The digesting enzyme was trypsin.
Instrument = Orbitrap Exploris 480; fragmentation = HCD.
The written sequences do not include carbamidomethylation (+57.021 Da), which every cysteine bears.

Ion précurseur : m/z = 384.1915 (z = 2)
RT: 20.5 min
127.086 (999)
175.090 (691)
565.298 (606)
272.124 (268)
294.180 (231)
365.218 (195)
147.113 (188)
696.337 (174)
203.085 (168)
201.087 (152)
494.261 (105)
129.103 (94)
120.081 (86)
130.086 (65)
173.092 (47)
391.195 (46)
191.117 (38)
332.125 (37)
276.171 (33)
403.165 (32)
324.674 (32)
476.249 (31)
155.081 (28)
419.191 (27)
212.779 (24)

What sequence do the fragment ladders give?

Precursor record: m/z 384.1915 | charge 2+ | neutral mass 766.368 Da.

y ladder, starting at 19.018 for water plus a proton, read from the C-terminus:
y1 147.113: +128.095 = K
y2 294.180: +147.067 = F
y3 365.218: +71.038 = A
y4 494.261: +129.043 = E
y5 565.298: +71.037 = A
y6 696.337: +131.039 = M
Delta mass, final y ion to intact peptide (MH+): 71.04 = A

b series, read from the N-terminus, beginning at a proton (1.007):
b2 203.085: +202.078 = tentatively A + M, or D + S, or T + T, order unknown
b4 403.165: +200.080 = tentatively A + E, order unknown
Mass difference, last b ion to MH+ minus H2O: 346.20 = a gap (residues unknown)

Peptide: AMAEAFK | calculated mass: 766.368 Da.

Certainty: 0.99
Explained peaks: y(1) 147.113, y(2) 294.180, y(3) 365.218, y(4) 494.261, y(5) 565.298, y(6) 696.337, b(2) 203.085, b(4) 403.165, y(1)-H2O 129.103, y(1)-NH3 130.086, y(2)-H2O 276.171, y(4)-H2O 476.249, a(2) 175.090, int AE-CO 173.092, int AE 201.087, int AEA 272.124, int MAE 332.125, int AEAF 419.191, immonium F 120.081